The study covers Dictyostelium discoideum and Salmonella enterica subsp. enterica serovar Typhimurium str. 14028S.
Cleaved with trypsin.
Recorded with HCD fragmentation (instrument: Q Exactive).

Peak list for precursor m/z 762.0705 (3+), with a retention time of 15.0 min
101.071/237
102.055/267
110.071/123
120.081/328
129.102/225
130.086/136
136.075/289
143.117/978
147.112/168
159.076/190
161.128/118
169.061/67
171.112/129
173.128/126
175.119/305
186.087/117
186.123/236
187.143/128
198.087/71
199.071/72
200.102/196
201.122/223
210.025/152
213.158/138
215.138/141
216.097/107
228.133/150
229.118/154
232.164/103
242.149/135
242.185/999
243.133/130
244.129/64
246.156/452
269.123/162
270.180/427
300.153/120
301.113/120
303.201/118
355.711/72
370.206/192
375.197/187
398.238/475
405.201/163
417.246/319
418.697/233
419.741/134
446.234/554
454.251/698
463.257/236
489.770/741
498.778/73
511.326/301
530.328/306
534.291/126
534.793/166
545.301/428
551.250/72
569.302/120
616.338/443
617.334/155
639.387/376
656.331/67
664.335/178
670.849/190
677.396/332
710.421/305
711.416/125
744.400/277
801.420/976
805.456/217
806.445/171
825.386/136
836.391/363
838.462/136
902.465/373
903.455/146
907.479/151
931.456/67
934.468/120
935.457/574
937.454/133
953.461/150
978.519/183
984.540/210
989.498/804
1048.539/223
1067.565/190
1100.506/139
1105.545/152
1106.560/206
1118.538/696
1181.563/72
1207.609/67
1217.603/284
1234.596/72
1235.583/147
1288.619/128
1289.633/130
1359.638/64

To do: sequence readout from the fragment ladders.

The precursor appears at m/z 762.0705 with charge 3+; its neutral mass is 2283.190 Da.

Series: y; read from: C-terminus; start: water plus a proton (19.018):
y1 175.119: +156.101 = R
y2 246.156: +71.037 = A
y3 375.197: +129.041 = E
y4 446.234: +71.037 = A
y5 545.301: +99.067 = V
y6 616.338: +71.037 = A
y7 744.400: +128.062 = Q
y8 801.420: +57.020 = G
y9 902.465: +101.045 = T
y10 989.498: +87.033 = S
y11 1118.538: +129.040 = E
y12 1217.603: +99.065 = V
Beyond the last y ion, up to the whole peptide (MH+): 1066.59 = an open gap

The b series goes from the N-terminus, and its starting value is a proton (1.007):
b1 171.112: +170.105 = L/I with the terminal +57.02
b2 270.180: +99.068 = V
b3 398.238: +128.058 = Q
b4 511.326: +113.088 = L/I
b5 639.387: +128.061 = Q
b6 710.421: +71.034 = A

Across the two ladders, b 710.421 to the complement of y 1217.603: 357.18 = an open gap

These steps get as far as [Carbamidomethyl]-LVQLQA<gap 357.18>VESTGQAVAEAR, leaving the gaps open. L = Leu or Ile.

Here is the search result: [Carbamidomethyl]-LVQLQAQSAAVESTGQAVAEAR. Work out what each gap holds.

357.18: QSAA, 357.165 by calculation
Its calculated mass is 2283.182 Da, and the precursor gives 2283.190.

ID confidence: 0.85
What each peak is: 101.071 imm(Q), 102.055 imm(E), 143.117 a1, 159.076 int(SA), 171.112 b1, 175.119 y1, 186.087 int(GQ), 198.087 int(QS-H2O), 200.102 int(QA), 201.122 int(VE-CO), 216.097 int(QS), 228.133 int(VQ), 229.118 int(VE), 242.149 int(QL), 242.185 a2, 246.156 y2, 270.180 b2, 300.153 int(AVE), 370.206 int(QLQ), 375.197 y3, 398.238 b3, 446.234 y4, 511.326 b4, 545.301 y5, 616.338 y6, 639.387 b5, 710.421 b6, 744.400 y7, 801.420 y8, 902.465 y9, 935.457 y19-NH3++, 989.498 y10, 1048.539 y21-H2O++, 1118.538 y11, 1217.603 y12